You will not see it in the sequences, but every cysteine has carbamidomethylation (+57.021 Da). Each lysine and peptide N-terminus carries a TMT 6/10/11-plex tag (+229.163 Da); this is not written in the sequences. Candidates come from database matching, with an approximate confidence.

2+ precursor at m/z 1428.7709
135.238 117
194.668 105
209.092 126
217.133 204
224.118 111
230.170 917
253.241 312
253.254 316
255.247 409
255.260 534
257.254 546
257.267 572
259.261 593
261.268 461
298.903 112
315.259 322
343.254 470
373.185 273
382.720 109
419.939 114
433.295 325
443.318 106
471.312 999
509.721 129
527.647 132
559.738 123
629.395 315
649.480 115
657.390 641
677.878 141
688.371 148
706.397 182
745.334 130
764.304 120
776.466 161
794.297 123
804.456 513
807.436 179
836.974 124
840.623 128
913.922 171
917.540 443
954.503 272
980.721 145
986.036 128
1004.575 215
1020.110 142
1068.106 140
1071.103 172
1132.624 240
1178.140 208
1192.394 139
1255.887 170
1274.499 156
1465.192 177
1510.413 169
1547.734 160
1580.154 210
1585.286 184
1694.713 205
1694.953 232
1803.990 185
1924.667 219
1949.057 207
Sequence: IQWFLSQPFQVAEVFTGSEGK, 99%
PTMs: only the fixed ones
Elemental formula: C129[13C]8H204N28[15N]2O36
Theoretical neutral mass: 2855.5264 Da
Precursor error: +0.3 ppm
Backbone bonds with an ion: 11 of 20
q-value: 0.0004
What each peak is: y2 at 433.295, y5 at 706.397, y6 at 807.436, y7 at 954.503, b1 at 343.254, b2 at 471.312, b3 at 657.390, b4 at 804.456, b5 at 917.540, b6 at 1004.575, b7 at 1132.624, y5-H2O at 688.371, a1 at 315.259, a2 at 443.318, a3 at 629.395, a4 at 776.466, internal QPF at 373.185, tag ion at 230.170

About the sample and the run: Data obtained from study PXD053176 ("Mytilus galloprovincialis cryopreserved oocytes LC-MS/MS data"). The sample is from Mytilus galloprovincialis. Experimental condition: material: oocytes; multiplexed conditions: seawater control, DMSO 1.5 M, ethylene glycol 1.5 M, each cryoprotectant with flash freezing or monitored slow freezing; fraction: 8. Protein cleavage by trypsin. Instrument | LTQ Orbitrap Elite.